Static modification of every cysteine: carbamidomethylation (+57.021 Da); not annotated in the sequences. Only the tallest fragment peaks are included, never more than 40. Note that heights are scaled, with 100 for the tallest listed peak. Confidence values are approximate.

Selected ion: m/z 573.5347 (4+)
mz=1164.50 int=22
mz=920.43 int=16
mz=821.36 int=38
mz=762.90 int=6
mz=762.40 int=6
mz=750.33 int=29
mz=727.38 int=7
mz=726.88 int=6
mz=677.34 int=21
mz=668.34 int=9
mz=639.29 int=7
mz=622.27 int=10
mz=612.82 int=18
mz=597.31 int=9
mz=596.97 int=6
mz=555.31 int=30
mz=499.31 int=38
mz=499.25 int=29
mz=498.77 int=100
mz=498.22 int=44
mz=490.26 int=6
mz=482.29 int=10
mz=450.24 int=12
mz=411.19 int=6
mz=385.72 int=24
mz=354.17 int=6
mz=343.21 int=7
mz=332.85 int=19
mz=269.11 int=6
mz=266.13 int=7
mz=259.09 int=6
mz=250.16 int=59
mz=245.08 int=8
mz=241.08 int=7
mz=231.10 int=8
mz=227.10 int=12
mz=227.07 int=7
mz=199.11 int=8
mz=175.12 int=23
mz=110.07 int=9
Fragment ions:
- y1 +R, 175.12
- y4 +PAR, 499.31
- y4²⁺, 250.16
- y7²⁺ +GVD, 385.72
- y8²⁺ +E, 450.24
- y9²⁺ +P, 498.77
- y9³⁺, 332.85
- y10²⁺ +L, 555.31
- y11²⁺ +D, 612.82
- y12²⁺ +E, 677.34
- y13²⁺ +V, 726.88
- y14²⁺ +A, 762.40
- y16³⁺ +HQ, 596.97
- b2 +EQ(deam), 259.09
- y4-NH3, 482.29
- y5-NH3, 597.31
- y9-NH3²⁺, 490.26
- y12-H2O²⁺, 668.34
- b2-H2O, 241.08
- b3-H2O, 354.17
- b5-H2O, 622.27
- b6-H2O, 750.33
- b7-H2O, 821.36
- b7-H2O²⁺, 411.19
- b8-H2O, 920.43
- b10-H2O, 1164.50
- b11-H2O²⁺, 639.29
- a2, 231.10
- internal PE-CO, 199.11
- internal ED-H2O, 227.07
- internal PE, 227.10
- internal ED, 245.08
- internal HQ, 266.13
- internal MH, 269.11
- internal PEGVD, 498.22
- Imm-H, 110.07
- y13²⁺ iso1, 727.38
- y14²⁺ iso1, 762.90
First choice: EQ(deam)LMHQAVEDLPEGVDPARR, 0.98
Protein match: Villin-like protein (VILL, O15195)
Taxon: Homo sapiens
Precursor neutral mass: 2290.110 Da
Order not shown by the fragments: E1-Q2, L3-M4, H5-Q6, G14-D16, P17-R19

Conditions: Species sampled: Homo sapiens. Proteolysis: trypsin. Fragmentation was done with HCD.